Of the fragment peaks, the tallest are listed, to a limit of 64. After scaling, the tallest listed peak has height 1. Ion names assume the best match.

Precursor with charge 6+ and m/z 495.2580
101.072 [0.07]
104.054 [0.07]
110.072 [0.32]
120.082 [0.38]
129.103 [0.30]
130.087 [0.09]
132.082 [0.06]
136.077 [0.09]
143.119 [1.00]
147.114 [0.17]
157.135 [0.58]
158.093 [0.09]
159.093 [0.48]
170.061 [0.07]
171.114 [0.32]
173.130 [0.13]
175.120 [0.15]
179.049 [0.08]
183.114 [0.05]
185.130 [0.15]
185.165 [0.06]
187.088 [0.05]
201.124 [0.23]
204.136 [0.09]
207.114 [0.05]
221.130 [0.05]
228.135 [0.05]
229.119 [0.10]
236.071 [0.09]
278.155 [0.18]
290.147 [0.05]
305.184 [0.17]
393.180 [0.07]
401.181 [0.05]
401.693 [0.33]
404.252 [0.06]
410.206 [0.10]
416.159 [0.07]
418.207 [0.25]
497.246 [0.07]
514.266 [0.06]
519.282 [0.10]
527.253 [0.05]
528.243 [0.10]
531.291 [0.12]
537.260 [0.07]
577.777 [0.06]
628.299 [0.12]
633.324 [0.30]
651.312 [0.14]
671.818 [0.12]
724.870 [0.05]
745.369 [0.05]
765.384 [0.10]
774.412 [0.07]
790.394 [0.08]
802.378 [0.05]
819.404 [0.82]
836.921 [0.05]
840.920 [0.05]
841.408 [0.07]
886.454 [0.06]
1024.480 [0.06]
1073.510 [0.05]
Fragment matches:
175.120	y1 +R
290.147	y2 +D
418.207	y3 +Q
531.291	y4 +I
527.253	b8^2
836.921	b14^2
886.454	b15^2 +V
765.384	b21^3
158.093	y1-NH3
401.181	y3-NH3
514.266	y4-NH3
101.072	immonium Q
110.072	immonium H
136.077	immonium Y
Sequences that fit:
1. RYPNQQEHLAHNIAVHAAGADAAIQDR (90%)
Formula: C126H196N44O40 | Monoisotopic mass: 2965.4655 Da | Precursor error: +13.1 ppm | Explained intensity: 16% | Bond coverage: 8 of 26 | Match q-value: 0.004 | From protein: Peroxisomal catalase (CAT1, O13289) | Position in protein: 432-458 | Neutral mass: 2965.504 Da

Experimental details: Sample species: Candida albicans. The proteins underwent trypsin digestion. Peptides were fragmented with HCD and the spectra were recorded on LTQ Orbitrap Elite.